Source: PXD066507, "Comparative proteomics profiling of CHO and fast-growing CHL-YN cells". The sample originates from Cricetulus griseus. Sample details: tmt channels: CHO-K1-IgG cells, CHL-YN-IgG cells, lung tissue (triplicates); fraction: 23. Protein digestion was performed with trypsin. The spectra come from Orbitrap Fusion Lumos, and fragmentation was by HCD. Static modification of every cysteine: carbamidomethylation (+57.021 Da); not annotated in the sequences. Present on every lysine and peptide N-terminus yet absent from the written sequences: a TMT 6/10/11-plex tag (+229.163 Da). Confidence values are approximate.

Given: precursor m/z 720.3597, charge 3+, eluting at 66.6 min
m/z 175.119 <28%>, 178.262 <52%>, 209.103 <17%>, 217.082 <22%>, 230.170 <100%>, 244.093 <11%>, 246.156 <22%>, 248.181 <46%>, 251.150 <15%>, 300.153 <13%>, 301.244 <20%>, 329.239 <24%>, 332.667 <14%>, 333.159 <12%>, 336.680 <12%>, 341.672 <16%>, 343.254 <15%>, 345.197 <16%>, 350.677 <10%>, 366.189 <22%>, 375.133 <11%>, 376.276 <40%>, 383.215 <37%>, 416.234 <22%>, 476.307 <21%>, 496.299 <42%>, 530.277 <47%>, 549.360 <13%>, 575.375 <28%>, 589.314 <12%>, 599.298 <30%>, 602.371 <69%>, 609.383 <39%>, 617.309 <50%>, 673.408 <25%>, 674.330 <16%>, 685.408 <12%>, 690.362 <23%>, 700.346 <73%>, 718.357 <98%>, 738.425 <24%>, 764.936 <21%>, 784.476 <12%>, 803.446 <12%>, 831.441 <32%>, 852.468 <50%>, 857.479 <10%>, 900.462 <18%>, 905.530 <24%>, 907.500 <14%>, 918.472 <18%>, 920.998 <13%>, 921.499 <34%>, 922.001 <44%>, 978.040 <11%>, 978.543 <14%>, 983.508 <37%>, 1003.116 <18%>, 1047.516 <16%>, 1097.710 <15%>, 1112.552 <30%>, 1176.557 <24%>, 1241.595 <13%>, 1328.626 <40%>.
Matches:
#1 DANSTISEEMNEIIHAR, 99%
Modifications: only the fixed ones
Chemical formula: C86[13C]4H148N25[15N]O33S
Calculated mass: 2158.0527 Da
Bond coverage: 16 of 16
Measured neutral mass: 2158.057 Da
Residues the ladder does not order: none
Fragment ions:
m/z 175.119 <28%> = y1, 178.262 <52%> = ?, 209.103 <17%> = int(HA), 217.082 <22%> = int(SE), 230.170 <100%> = tag ion, 244.093 <11%> = int(NE), 246.156 <22%> = y2, 248.181 <46%> = ?, 251.150 <15%> = int(IH), 300.153 <13%> = ?, 301.244 <20%> = ?, 329.239 <24%> = ?, 332.667 <14%> = ?, 333.159 <12%> = ?, 336.680 <12%> = ?, 341.672 <16%> = ?, 343.254 <15%> = ?, 345.197 <16%> = b1, 350.677 <10%> = ?, 366.189 <22%> = y3-NH3, 375.133 <11%> = int(EMN), 376.276 <40%> = ?, 383.215 <37%> = y3, 416.234 <22%> = b2, 476.307 <21%> = ?, 496.299 <42%> = y4, 530.277 <47%> = b3, 549.360 <13%> = ?, 575.375 <28%> = ?, 589.314 <12%> = a4, 599.298 <30%> = b4-H2O, 602.371 <69%> = ?, 609.383 <39%> = y5, 617.309 <50%> = b4, 673.408 <25%> = ?, 674.330 <16%> = ?, 685.408 <12%> = ?, 690.362 <23%> = a5, 700.346 <73%> = b5-H2O, 718.357 <98%> = b5, 738.425 <24%> = y6, 764.936 <21%> = ?, 784.476 <12%> = ?, 803.446 <12%> = a6, 831.441 <32%> = b6, 852.468 <50%> = y7, 857.479 <10%> = ?, 900.462 <18%> = b7-H2O, 905.530 <24%> = ?, 907.500 <14%> = ?, 918.472 <18%> = b7, 920.998 <13%> = ?, 921.499 <34%> = ?, 922.001 <44%> = ?, 978.040 <11%> = ?, 978.543 <14%> = ?, 983.508 <37%> = y8, 1003.116 <18%> = ?, 1047.516 <16%> = b8, 1097.710 <15%> = ?, 1112.552 <30%> = y9, 1176.557 <24%> = b9, 1241.595 <13%> = y10, 1328.626 <40%> = y11.